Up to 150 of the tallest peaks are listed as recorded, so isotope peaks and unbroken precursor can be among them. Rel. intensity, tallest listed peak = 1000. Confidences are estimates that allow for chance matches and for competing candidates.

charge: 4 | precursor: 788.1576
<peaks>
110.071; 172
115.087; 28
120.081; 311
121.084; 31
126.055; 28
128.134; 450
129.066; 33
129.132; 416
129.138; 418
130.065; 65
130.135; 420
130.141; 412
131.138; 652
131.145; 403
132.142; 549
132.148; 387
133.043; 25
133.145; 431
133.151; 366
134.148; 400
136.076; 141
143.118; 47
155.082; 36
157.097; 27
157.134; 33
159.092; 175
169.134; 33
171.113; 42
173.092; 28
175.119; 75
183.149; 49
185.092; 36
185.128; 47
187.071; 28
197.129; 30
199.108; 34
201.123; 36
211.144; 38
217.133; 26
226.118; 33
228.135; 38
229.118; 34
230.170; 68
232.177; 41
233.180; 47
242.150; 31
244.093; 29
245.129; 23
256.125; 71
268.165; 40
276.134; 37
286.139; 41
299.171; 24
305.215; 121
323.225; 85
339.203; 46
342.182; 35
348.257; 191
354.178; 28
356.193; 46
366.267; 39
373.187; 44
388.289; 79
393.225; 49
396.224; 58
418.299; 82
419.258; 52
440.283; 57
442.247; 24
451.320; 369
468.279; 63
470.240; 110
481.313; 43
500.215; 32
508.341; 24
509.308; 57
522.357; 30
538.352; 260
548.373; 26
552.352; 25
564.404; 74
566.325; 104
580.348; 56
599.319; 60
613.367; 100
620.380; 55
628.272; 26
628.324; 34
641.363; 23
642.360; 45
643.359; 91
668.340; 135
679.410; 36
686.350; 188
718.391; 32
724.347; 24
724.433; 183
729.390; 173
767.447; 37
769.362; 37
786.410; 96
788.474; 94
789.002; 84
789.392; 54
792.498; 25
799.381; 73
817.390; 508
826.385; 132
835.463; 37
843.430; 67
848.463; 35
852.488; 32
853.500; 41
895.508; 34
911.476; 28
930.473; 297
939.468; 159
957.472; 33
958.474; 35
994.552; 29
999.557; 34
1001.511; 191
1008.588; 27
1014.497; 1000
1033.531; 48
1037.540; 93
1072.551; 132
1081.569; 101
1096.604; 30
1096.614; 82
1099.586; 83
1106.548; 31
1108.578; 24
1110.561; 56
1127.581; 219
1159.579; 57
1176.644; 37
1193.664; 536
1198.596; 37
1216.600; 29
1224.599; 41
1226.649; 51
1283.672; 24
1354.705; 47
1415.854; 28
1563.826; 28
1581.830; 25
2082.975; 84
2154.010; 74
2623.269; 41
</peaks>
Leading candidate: [TMTpro]-YMSMLAASGPTWDQLPPFQWSK[TMTpro] 99%
Modifications: a TMTpro tag on the N-terminus and a TMTpro tag on K22
Calculated monoisotopic mass: 3148.6011 Da
Error: +0.1 ppm
Share of listed intensity explained: 63%
Precursor neutral mass: 3148.601 Da
Stretches of unproven order: P10-L15
Ion assignments: 120.081: imm F | 121.084: imm F isotope | 128.134: reporter ion | 129.132: reporter ion | 129.138: reporter ion | 130.135: reporter ion | 130.141: reporter ion | 131.138: reporter ion | 131.145: reporter ion | 132.142: reporter ion | 132.148: reporter ion | 133.145: reporter ion | 133.151: reporter ion | 134.148: reporter ion | 136.076: imm Y | 155.082: internal GP | 157.134: internal LA-CO | 159.092: imm W | 171.113: internal PT-CO | 183.149: internal LP-CO | 185.128: internal LA | 199.108: internal PT | 211.144: internal LP | 217.133: internal PF-CO | 242.150: internal QL | 244.093: internal DQ | 245.129: internal PF | 276.134: internal FQ | 305.215: cleaved tag | 339.203: internal QLP | 342.182: internal PPF | 373.187: internal PFQ | 440.283: a1 | 451.320: y1 | 468.279: b1 | 470.240: internal PPFQ | 500.215: internal PTWD | 538.352: y2 | 599.319: b2 | 628.272: internal PTWDQ | 668.340: b3-H2O | 686.350: b3 | 724.433: y3 | 789.392: a4 | 799.381: b4-H2O | 817.390: b4 | 835.463: y4-NH3 | 852.488: y4 | 930.473: b5 | 999.557: y5 | 1001.511: b6 | 1072.551: b7 | 1096.614: y6 | 1159.579: b8 | 1176.644: y7-NH3 | 1193.664: y7 | 1198.596: b9-H2O | 1216.600: b9

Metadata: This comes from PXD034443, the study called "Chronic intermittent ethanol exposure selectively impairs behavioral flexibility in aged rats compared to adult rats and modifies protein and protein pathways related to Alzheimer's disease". Sample species: Rattus norvegicus. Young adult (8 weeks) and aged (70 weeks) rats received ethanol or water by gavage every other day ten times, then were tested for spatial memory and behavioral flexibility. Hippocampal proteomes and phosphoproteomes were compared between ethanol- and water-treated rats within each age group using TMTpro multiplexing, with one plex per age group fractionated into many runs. Recorded for this sample: material: hippocampus; time: aged (70 weeks old at start); tmt mix: ethanol gavage and water gavage rats; fraction: 21. enzyme=trypsin. The spectra were recorded on Q Exactive HF.